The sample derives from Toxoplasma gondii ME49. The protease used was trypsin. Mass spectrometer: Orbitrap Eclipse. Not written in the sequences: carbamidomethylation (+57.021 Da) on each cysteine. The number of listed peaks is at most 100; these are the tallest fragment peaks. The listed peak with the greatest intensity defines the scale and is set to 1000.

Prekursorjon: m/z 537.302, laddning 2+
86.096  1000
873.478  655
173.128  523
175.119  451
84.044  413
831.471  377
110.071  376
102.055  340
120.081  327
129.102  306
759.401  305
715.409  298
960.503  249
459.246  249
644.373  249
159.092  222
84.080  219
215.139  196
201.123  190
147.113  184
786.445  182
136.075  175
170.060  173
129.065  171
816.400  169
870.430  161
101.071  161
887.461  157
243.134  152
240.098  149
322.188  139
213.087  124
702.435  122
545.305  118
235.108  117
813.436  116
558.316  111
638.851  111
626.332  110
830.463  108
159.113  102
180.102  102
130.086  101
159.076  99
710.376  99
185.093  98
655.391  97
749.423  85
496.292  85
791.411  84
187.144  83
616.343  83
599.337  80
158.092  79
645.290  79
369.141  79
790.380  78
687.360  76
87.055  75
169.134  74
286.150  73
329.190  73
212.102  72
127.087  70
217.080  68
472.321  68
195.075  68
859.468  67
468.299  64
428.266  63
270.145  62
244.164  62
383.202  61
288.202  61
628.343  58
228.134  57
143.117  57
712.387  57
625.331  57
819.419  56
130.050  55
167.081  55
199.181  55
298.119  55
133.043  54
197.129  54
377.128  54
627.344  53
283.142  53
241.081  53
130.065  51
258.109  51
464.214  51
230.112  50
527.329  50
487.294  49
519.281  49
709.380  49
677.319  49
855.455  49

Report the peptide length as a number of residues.
10 residues.

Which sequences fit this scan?
SLSAAVQLER [0.99]

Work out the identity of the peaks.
[(84.044, "immonium E-18"), (86.096, "immonium L/I"), (101.071, "immonium Q"), (102.055, "immonium E"), (158.092, "y1-17"), (173.128, "a2"), (175.119, "y1"), (201.123, "b2"), (212.102, "int(SAA-18)"), (230.112, "int(SAA)"), (270.145, "b3-18"), (286.150, "y2-18"), (545.305, "y4"), (627.344, "y5-17"), (644.373, "y5"), (715.409, "y6"), (786.445, "y7"), (873.478, "y8")]
Probably co-isolated: REPLETEPDEQEEVHFR (4+, m/z 535.75): y2 322.188, b3 383.202, y3 459.246, y4 558.316, b5 625.331, y5 687.360, y6 816.400